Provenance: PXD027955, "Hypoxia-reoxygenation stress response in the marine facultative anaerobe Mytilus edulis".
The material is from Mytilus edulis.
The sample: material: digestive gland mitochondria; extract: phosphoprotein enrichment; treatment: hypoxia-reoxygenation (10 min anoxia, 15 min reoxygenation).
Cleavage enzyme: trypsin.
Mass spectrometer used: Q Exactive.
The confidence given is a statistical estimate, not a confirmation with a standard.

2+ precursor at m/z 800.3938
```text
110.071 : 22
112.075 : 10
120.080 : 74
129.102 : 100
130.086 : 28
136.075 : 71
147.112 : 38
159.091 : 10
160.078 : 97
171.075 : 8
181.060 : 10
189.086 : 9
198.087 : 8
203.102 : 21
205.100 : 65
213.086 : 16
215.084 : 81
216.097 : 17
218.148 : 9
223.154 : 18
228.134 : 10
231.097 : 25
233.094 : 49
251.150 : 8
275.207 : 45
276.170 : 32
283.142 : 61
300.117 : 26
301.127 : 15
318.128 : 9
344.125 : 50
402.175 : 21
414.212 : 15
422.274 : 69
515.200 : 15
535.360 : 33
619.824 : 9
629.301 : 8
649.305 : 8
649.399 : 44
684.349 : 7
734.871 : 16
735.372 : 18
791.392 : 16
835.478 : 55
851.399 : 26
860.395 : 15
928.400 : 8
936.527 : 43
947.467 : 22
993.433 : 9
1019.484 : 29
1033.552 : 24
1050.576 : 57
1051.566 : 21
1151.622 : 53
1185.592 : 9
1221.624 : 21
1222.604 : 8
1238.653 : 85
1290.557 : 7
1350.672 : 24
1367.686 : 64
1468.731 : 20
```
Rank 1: MTESTNTWNIFKK - 99%
Mods: none; Formula: C71H110N18O22S; Monoisotopic mass: 1598.7763 Da; Backbone bonds with an ion: 12 of 12; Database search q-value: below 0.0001; From protein: Uncharacterized protein (MEDL_51380, A0A8S3UDI1); Location: 1573-1585; Species: Mytilus edulis; Residues the ladder does not order: none
Peak annotations: 147.112 y1 +K, 275.207 y2 +K, 422.274 y3 +F, 535.360 y4 +I, 649.399 y5 +N, 835.478 y6 +W, 936.527 y7 +T, 1050.576 y8 +N, 1151.622 y9 +T, 1238.653 y10 +S, 619.824 y10^2, 1367.686 y11 +E, 684.349 y11^2, 1468.731 y12 +T, 734.871 y12^2, 233.094 b2 +MT, 129.102 y1-H2O, 130.086 y1-NH3, 1033.552 y8-NH3, 1221.624 y10-NH3, 1350.672 y11-NH3, 215.084 b2-H2O, 344.125 b3-H2O, 205.100 a2, 791.392 p-H2O^2, 171.075 internal ST-H2O, 189.086 internal ST, 198.087 internal TN-H2O, 203.102 internal TE-CO, 213.086 internal TE-H2O, 216.097 internal TN, 228.134 internal NI, 231.097 internal TE, 276.170 internal FK, 300.117 internal TES-H2O, 301.127 internal WN, 318.128 internal TES, 402.175 internal NTW, 414.212 internal WNI, 120.080 Imm-F, 159.091 Imm-W, 735.372 y12^2 isotope